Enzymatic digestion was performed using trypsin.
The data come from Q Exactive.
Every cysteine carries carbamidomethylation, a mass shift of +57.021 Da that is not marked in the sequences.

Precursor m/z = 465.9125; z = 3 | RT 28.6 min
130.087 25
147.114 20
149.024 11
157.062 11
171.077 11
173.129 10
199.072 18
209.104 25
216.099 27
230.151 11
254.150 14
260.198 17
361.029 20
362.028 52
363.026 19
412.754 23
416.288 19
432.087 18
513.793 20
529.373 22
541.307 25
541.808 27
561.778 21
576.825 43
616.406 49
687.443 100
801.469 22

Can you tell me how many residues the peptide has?
A total of 13 residues.

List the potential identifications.
NEAGEAHASIK[+27.9949]IK
Match probability: 0.90
Not ruled out: none in contention

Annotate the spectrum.
y1+ at 147.114; y2+ at 260.198; y3+ at 416.288; y4+ at 529.373; y5+ at 616.406; y6+ at 687.443; y7++ at 412.754; y10++ at 541.307; y11++ at 576.825; y1-NH3+ at 130.087; a2+ at 216.099; int. AH at 209.104; y10++ isotope at 541.808

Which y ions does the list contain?
y1, y2, y3, y4, y5, y6, y7, y10 and y11.